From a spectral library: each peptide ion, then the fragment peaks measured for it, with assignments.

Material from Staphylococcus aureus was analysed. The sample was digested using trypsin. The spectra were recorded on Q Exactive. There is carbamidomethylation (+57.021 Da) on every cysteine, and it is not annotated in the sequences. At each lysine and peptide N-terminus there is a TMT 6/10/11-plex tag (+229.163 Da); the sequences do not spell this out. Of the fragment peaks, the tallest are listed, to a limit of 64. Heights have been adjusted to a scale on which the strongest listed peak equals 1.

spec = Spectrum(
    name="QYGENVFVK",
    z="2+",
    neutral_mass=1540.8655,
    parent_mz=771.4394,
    peaks=[(100.099, 0.02), (110.071, 0.02), (120.081, 0.07, "imm(F)"), (136.076, 0.03, "imm(Y)"), (173.149, 0.08), (175.119, 0.02), (175.156, 0.06), (186.153, 0.04), (188.159, 0.08), (229.166, 0.02), (230.170, 1.00, "cleaved tag"), (247.197, 0.07), (301.114, 0.03, "GEN internal"), (330.233, 0.33, "a1"), (350.135, 0.02, "YGE internal"), (358.228, 0.77, "b1"), (361.186, 0.02, "NVF internal"), (376.275, 0.73, "y1"), (400.182, 0.03, "GENV internal"), (464.177, 0.04, "YGEN internal"), (471.312, 0.02), (475.344, 0.35, "y2"), (493.297, 0.11, "a2"), (518.224, 0.02), (521.292, 0.23, "b2"), (535.251, 0.02), (563.246, 0.05), (578.313, 0.13, "b3"), (585.355, 0.03), (622.411, 0.55, "y3"), (632.397, 0.02), (644.393, 0.03), (672.387, 0.06), (679.360, 0.11, "a4"), (707.355, 0.29, "b4"), (710.316, 0.02), (721.480, 0.17, "y4"), (724.380, 0.03), (743.460, 0.02), (762.432, 0.08, "precursor-H2O²⁺"), (776.376, 0.02), (793.405, 0.06, "a5"), (804.372, 0.03, "b5-NH3"), (818.496, 0.04, "y5-NH3"), (821.398, 0.55, "b5"), (835.523, 0.21, "y5"), (875.445, 0.02), (892.472, 0.17, "a6"), (903.439, 0.03, "b6-NH3"), (920.466, 0.52, "b6"), (964.565, 0.07, "y6"), (1021.587, 0.27, "y7"), (1039.540, 0.08, "a7"), (1050.506, 0.04, "b7-NH3"), (1067.535, 0.45, "b7"), (1138.610, 0.05, "a8"), (1149.574, 0.02, "b8-NH3"), (1166.603, 0.27, "b8"), (1184.649, 0.43, "y8"), (1295.683, 0.06), (1312.708, 0.13), (1366.724, 0.07), (1383.746, 0.34), (1524.845, 0.27)]
)
Estimated probability: 99%

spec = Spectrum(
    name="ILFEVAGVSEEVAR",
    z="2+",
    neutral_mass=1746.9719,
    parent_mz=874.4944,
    peaks=[(103.039, 0.04), (105.001, 0.09), (113.060, 0.05), (115.075, 0.08), (117.091, 0.05), (119.085, 0.14), (125.096, 0.04), (133.065, 0.08), (133.086, 0.55), (135.080, 0.06), (158.092, 0.06, "y1-NH3"), (171.137, 1.00), (175.119, 0.32, "y1"), (177.112, 0.11), (185.117, 0.06), (199.132, 0.04), (215.128, 0.05), (217.082, 0.04, "SE internal"), (229.130, 0.07, "y2-NH3"), (229.512, 0.05), (230.170, 0.78, "cleaved tag"), (240.231, 0.15), (246.155, 0.04, "y2"), (254.101, 0.04), (256.149, 0.06), (272.258, 0.34), (311.127, 0.04), (315.258, 0.39, "a1"), (342.270, 0.04), (343.253, 0.62, "b1"), (345.223, 0.14, "y3"), (346.125, 0.05, "SEE internal"), (428.343, 0.06, "a2"), (456.337, 0.35, "b2"), (474.266, 0.15, "y4"), (529.825, 0.04), (546.487, 0.08), (603.311, 0.05, "y5"), (603.406, 0.18, "b3"), (690.340, 0.04, "y6"), (704.452, 0.08, "a4"), (732.446, 0.41, "b4"), (754.576, 0.04), (789.408, 0.05, "y7"), (803.522, 0.05, "a5"), (809.401, 0.04), (831.516, 0.23, "b5"), (846.429, 0.16, "y8"), (865.486, 0.07, "precursor-H2O²⁺"), (902.550, 0.18, "b6"), (917.465, 0.28, "y9"), (959.572, 0.23, "b7"), (1016.534, 0.30, "y10"), (1058.641, 0.10, "b8"), (1127.564, 0.04, "y11-H2O"), (1145.573, 0.22, "y11"), (1256.699, 0.04, "b10-H2O"), (1292.646, 0.44, "y12"), (1344.684, 0.04), (1403.754, 0.12, "b11"), (1405.730, 0.70, "y13"), (1518.806, 0.11), (1589.848, 0.19), (1592.866, 0.25)]
)
Estimated probability: 99%

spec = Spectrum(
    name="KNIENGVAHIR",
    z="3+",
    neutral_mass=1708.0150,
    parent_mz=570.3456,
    peaks=[(110.071, 1.00, "imm(H)"), (112.087, 0.05, "imm(R-NH3)"), (113.071, 0.04), (115.087, 0.03), (116.071, 0.04), (156.113, 0.06), (158.092, 0.08, "y1-NH3"), (173.149, 0.04), (175.119, 0.77, "y1"), (181.108, 0.07, "AH-CO internal"), (188.159, 0.03), (209.103, 0.09, "AH internal"), (223.155, 0.06, "HI-CO internal"), (230.170, 0.37, "cleaved tag"), (251.150, 0.07, "HI internal"), (271.176, 0.09, "y2-NH3"), (288.202, 0.09, "y2"), (322.187, 0.03, "AHI internal"), (376.275, 0.04), (408.235, 0.11, "y3-NH3"), (425.261, 0.09, "y3"), (479.272, 0.06, "y4-NH3"), (496.298, 0.16, "y4"), (559.432, 0.18, "a1"), (564.343, 0.07, "precursor-H2O³⁺"), (587.427, 0.15, "b1"), (595.367, 0.05, "y5"), (604.454, 0.04), (630.469, 0.05), (652.388, 0.19, "y6"), (673.475, 0.18, "a2"), (701.470, 0.38, "b2"), (749.405, 0.07, "y7-NH3"), (775.951, 0.28), (786.470, 0.03), (786.559, 0.54, "a3"), (814.554, 0.16, "b3"), (877.462, 0.04, "y8-H2O"), (895.473, 0.26, "y8"), (905.455, 0.03), (915.602, 0.16, "a4"), (943.597, 0.31, "b4"), (1008.557, 0.07, "y9"), (1029.643, 0.04, "a5"), (1057.639, 0.18, "b5"), (1105.574, 0.05, "y10-NH3"), (1114.661, 0.50, "b6"), (1122.600, 0.14, "y10"), (1127.640, 0.04), (1185.734, 0.26, "a7"), (1196.706, 0.05, "b7-NH3"), (1213.729, 0.57, "b7"), (1256.769, 0.04, "a8"), (1264.699, 0.03), (1284.765, 0.85, "b8"), (1392.770, 0.07), (1393.830, 0.14, "a9"), (1394.770, 0.12), (1398.789, 0.08), (1421.824, 0.19, "b9"), (1479.858, 0.09), (1531.853, 0.33), (1551.894, 0.74), (1691.999, 0.32)]
)
Estimated probability: 99%